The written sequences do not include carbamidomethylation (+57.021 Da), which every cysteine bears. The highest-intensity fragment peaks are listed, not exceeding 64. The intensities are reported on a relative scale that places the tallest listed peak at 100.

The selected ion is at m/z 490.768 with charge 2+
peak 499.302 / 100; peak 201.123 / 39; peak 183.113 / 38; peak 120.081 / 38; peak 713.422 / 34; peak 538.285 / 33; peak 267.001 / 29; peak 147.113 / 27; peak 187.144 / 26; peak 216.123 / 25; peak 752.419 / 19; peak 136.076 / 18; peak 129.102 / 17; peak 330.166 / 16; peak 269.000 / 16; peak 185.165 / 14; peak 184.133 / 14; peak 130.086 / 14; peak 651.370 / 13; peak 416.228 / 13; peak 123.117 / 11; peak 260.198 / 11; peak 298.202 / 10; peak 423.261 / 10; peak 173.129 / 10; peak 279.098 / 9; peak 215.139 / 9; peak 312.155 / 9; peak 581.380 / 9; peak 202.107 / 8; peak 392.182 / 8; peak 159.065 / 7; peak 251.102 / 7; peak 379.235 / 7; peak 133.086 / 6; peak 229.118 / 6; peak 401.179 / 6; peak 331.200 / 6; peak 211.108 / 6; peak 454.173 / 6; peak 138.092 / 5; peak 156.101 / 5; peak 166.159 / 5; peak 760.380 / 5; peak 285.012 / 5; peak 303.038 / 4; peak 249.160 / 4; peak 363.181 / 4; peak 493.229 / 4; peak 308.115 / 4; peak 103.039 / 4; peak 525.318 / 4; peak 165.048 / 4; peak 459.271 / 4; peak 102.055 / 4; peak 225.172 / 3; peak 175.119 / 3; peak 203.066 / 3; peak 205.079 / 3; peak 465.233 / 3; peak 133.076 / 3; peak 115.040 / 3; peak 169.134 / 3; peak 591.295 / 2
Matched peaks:
ion	m/z
y1 +K	147.113
y2 +L	260.198
y3 +Y	423.261
y4 +D	538.285
y5 +L	651.370
b2 +TL	215.139
b3 +D	330.166
y1-H2O	129.102
y1-NH3	130.086
b3-H2O	312.155
a2	187.144
int. LDY	392.182
immonium Y	136.076
First choice: TLDLDYLK
Reliability: 0.98
Formula: C45H73N9O15
Calculated monoisotopic mass: 979.5226 Da
Matched intensity: 26%
Bonds covered: 6 of 7
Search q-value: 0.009
From protein: 4-hydroxy-3-methoxy-5-polyprenylbenzoate decarboxylase (COQ4, A0AAV5QFC3)
Residues whose order the peaks leave open: T1-L2

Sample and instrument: Species: Saccharomycopsis capsularis. Conditions of this sample: strain: CBS 5064; material: cells; treatment: sporulation conditions; medium: YM agar; time: 24 days at 25 °C. Proteins were digested with trypsin. Instrument of acquisition: Q Exactive. Fragment peaks have been charge-reduced to 1+ wherever their charge could be determined.